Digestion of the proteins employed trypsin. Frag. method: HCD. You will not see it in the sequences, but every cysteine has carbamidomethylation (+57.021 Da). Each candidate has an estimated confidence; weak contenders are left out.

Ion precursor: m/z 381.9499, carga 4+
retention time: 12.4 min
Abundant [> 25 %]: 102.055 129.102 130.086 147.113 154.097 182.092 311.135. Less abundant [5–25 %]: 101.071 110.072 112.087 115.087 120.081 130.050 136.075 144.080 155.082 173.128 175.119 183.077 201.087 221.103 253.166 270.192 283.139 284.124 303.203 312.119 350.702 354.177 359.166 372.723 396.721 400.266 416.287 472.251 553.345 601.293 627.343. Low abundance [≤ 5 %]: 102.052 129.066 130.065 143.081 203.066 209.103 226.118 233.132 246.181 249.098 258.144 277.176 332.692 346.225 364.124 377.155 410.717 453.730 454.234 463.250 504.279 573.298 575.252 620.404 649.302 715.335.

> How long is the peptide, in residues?
Its length is 13 residues.

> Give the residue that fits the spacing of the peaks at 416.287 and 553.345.
The residue mass of histidine (H) is 137.059, which matches the gap of 137.058.

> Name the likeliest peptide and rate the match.
LRSDENEQHLGVK (99%)

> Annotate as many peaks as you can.
101.071 = imm. Q, 102.055 = imm. E, 110.072 = imm. H, 112.087 = imm. R-NH3, 129.102 = y1-H2O, 130.086 = y1-NH3, 147.113 = y1, 246.181 = y2, 253.166 = b2-NH3, 270.192 = b2, 277.176 = y5²⁺, 303.203 = y3, 332.692 = y6-NH3²⁺, 359.166 = int RSD, 396.721 = y7-H2O²⁺, 416.287 = y4, 472.251 = b4, 553.345 = y5, 573.298 = a5, 601.293 = b5, 715.335 = b6

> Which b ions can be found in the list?
b2, b4, b5 and b6.